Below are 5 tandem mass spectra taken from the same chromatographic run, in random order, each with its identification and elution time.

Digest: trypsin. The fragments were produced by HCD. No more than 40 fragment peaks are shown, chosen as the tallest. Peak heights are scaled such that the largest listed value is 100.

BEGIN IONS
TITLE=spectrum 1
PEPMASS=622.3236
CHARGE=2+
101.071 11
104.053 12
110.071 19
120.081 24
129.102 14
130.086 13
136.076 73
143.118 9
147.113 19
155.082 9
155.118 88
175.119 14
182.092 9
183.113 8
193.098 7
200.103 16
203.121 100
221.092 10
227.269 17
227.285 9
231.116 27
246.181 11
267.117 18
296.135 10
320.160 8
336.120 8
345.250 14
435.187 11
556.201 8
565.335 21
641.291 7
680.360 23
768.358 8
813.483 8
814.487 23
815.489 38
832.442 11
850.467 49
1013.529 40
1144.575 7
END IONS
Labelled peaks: 104.053 = Imm-M, 129.102 = y1-H2O, 130.086 = y1-NH3, 136.076 = Imm-Y, 147.113 = y1, 193.098 = internal YG-CO, 203.121 = a2, 221.092 = internal YG, 231.116 = b2, 246.181 = y2, 320.160 = internal GYV, 336.120 = internal DGY, 345.250 = y3, 435.187 = internal DGYV, 565.335 = y5, 680.360 = y6, 850.467 = y8, 1013.529 = y9, 1144.575 = y10
Candidate: VMYGIDGYVVK
Conf.: firm, 99%
RT (min): 42.2

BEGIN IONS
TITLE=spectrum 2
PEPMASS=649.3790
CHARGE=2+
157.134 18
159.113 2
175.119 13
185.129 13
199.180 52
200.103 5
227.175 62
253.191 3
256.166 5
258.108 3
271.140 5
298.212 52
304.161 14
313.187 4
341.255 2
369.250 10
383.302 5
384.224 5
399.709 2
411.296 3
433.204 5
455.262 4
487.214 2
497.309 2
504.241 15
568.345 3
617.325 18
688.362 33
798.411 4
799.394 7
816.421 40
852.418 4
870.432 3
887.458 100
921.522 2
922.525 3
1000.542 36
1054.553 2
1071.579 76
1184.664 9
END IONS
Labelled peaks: 157.134 = internal LA-CO, 175.119 = y1, 185.129 = internal LA, 199.180 = a2, 200.103 = internal AQ, 227.175 = b2, 256.166 = internal AIA, 271.140 = internal AQA, 298.212 = b3, 304.161 = y2, 313.187 = internal IAQ, 369.250 = internal LAIA, 383.302 = a4, 384.224 = internal AIAQ, 399.709 = y7-H2O^2, 411.296 = b4, 433.204 = y3, 487.214 = y4-NH3, 504.241 = y4, 617.325 = y5, 688.362 = y6, 798.411 = y7-H2O, 799.394 = y7-NH3, 816.421 = y7, 870.432 = y8-NH3, 887.458 = y8, 1000.542 = y9, 1054.553 = y10-NH3, 1071.579 = y10, 1184.664 = y11
Candidate: ILAIAQAIAEER
Conf.: firm, 99%
RT (min): 49.1

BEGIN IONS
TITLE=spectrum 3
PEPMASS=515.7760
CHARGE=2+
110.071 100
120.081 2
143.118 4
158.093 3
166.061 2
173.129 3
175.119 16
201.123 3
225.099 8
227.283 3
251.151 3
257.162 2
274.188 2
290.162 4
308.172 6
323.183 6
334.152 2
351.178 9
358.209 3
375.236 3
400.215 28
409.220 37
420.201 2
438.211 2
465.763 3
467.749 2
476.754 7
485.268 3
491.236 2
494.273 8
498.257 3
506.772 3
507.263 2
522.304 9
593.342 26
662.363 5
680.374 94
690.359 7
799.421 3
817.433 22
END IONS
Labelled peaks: 110.071 = Imm-H, 120.081 = Imm-F, 158.093 = y1-NH3, 173.129 = internal TV-CO, 175.119 = y1, 201.123 = internal TV, 225.099 = internal HS, 251.151 = internal LH, 257.162 = y2-NH3, 274.188 = y2, 323.183 = a3, 351.178 = b3, 358.209 = y3-NH3, 375.236 = y3, 400.215 = y7-H2O^2, 409.220 = y7^2, 420.201 = b4-H2O, 438.211 = b4, 465.763 = y8^2, 491.236 = b5-H2O, 506.772 = precursor-H2O^2, 507.263 = precursor-NH3^2, 522.304 = y4, 593.342 = y5, 662.363 = y6-H2O, 680.374 = y6, 799.421 = y7-H2O, 817.433 = y7
Candidate: [Carbamyl]-GLHSAFTVR
Conf.: good, 90%
RT (min): 26.5

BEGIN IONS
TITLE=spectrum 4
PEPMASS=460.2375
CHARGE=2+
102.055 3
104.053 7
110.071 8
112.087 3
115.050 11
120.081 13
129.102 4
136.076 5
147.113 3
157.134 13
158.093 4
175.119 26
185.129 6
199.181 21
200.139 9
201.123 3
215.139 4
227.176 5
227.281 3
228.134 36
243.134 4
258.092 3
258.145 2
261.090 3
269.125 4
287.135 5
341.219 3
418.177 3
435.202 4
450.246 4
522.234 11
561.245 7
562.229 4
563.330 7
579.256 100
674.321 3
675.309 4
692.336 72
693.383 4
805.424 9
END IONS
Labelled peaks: 102.055 = Imm-E, 104.053 = Imm-M, 112.087 = Imm-R-NH3, 115.050 = b1, 158.093 = y1-NH3, 175.119 = y1, 199.181 = internal IL-CO, 200.139 = a2, 227.176 = internal IL, 228.134 = b2, 258.145 = internal LGS, 261.090 = internal ME, 287.135 = y2-NH3, 341.219 = b3, 418.177 = y3-NH3, 435.202 = y3, 522.234 = y4, 561.245 = y5-H2O, 562.229 = y5-NH3, 579.256 = y5, 675.309 = y6-NH3, 692.336 = y6, 805.424 = y7
Candidate: [Carbamyl]-AILGSMER
Conf.: good, 85%
Competing matches: something else, speculative, 15%
RT (min): 44.5

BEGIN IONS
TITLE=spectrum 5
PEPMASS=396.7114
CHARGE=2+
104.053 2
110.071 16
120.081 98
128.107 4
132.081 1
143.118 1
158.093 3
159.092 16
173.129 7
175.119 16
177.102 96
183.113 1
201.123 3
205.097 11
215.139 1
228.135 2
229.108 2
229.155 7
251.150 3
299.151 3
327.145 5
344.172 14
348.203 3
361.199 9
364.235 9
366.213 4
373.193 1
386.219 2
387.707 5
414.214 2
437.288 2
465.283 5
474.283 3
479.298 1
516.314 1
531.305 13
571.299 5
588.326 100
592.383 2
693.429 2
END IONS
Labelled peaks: 120.081 = Imm-F, 158.093 = y1-NH3, 159.092 = Imm-W, 175.119 = y1, 177.102 = a2, 205.097 = b2, 228.135 = internal GGI, 344.172 = y2-NH3, 361.199 = y2, 387.707 = precursor-H2O^2, 414.214 = b5-H2O, 474.283 = y3, 531.305 = y4, 571.299 = y5-NH3, 588.326 = y5
Candidate: GFGGIWR
Conf.: firm, 99%
RT (min): 32.4